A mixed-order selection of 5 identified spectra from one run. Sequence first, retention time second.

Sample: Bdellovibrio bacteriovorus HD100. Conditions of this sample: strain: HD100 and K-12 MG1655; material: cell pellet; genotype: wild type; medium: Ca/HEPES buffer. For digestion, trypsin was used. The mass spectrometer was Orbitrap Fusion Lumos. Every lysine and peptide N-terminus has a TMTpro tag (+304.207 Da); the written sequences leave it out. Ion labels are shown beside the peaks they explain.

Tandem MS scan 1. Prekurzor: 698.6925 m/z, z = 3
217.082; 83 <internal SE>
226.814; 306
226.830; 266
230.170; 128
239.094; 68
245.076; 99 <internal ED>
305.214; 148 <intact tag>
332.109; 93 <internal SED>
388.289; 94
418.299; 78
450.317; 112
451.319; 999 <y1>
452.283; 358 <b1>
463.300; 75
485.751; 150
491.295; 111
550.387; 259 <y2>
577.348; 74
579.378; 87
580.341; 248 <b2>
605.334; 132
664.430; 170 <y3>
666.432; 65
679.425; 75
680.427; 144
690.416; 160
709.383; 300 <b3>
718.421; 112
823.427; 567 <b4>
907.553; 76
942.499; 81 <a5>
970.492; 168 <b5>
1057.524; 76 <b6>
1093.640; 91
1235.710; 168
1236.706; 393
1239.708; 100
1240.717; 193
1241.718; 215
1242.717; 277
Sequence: FQENFSEDENVK (prob. 99%)
Recorded at 62.3 min

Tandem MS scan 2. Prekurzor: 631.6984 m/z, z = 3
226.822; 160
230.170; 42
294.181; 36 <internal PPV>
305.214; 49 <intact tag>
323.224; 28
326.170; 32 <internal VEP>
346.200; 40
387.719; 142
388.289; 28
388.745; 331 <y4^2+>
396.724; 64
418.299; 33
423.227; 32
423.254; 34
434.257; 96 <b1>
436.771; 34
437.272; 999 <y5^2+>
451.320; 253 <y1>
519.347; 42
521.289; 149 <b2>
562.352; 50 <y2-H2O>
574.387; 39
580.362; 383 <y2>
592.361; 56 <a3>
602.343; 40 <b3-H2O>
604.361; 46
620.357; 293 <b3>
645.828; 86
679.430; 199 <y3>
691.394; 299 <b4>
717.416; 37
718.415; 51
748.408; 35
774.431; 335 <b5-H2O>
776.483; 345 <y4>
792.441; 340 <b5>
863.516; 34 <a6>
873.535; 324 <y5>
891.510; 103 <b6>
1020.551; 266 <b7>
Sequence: ESVATVEPPVEK (prob. 99%)
Recorded at 58.5 min

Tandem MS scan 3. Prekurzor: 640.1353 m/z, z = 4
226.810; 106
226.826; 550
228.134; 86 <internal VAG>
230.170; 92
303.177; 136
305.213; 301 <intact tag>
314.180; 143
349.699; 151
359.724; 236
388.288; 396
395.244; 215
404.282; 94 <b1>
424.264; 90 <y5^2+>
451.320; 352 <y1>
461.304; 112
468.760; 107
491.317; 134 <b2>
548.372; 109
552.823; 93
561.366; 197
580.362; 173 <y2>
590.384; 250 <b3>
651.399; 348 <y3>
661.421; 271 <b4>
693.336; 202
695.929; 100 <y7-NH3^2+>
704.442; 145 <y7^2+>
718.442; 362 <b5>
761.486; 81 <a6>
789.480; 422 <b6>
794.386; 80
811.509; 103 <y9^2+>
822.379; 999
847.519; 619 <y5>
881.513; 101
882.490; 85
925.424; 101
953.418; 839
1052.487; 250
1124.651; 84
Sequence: VSVAGAM(+15.99)TLQKPVAEK (prob. 99%)
Recorded at 61.2 min

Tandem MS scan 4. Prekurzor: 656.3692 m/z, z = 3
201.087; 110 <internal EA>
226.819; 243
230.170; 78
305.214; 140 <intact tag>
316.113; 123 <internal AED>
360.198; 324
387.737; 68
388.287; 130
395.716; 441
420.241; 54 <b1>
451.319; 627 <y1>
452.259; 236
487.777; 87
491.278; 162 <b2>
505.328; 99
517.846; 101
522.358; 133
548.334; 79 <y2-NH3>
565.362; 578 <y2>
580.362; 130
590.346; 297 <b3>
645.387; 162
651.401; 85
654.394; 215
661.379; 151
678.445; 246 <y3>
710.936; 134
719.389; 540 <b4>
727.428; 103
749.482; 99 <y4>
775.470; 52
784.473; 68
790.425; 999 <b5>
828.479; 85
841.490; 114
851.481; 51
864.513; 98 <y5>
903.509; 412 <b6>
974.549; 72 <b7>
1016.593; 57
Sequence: DAVEALAEDALNK (prob. 99%)
Recorded at 84.3 min

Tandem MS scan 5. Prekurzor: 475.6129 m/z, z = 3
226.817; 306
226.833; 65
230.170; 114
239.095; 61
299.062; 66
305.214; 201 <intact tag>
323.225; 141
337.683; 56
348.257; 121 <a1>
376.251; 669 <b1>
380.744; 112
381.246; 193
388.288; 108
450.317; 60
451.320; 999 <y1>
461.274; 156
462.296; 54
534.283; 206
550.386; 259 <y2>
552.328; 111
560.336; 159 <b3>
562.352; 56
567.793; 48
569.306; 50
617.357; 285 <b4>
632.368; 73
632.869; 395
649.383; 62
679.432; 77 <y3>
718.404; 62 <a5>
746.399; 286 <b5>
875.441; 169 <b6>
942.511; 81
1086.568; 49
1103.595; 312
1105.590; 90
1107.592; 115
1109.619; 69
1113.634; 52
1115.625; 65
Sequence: APSGEEVK (prob. 99%)
Recorded at 41.4 min